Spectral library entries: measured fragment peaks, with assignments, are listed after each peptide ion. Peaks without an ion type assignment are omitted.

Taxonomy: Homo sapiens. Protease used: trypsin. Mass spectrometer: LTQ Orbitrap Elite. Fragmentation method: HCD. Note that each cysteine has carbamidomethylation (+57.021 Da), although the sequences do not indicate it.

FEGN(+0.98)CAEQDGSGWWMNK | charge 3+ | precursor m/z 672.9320
    120.081 | 92 <imm F>
    129.102 | 54 <y1-H2O>
    130.085 | 12 <y1-NH3>
    147.113 | 27 <y1>
    159.091 | 100 <imm W>
    201.086 | 15 <internal AE>
    244.129 | 8 <y2-NH3>
    249.124 | 49 <a2>
    261.156 | 55 <y2>
    277.117 | 36 <b2>
    333.084 | 12 <internal GN(+0.98)C>
    334.139 | 15 <b3>
    392.196 | 47 <y3>
    449.165 | 9 <b4>
    578.273 | 59 <y4>
    581.199 | 10 <a5>
    609.192 | 24 <b5>
    662.221 | 8 <b6-H2O>
    680.238 | 13 <b6>
    821.375 | 31 <y6>
    908.415 | 11 <y7>
    965.425 | 29 <y8>
    1080.459 | 28 <y9>
    1191.490 | 10 <y10-NH3>
How sure: very high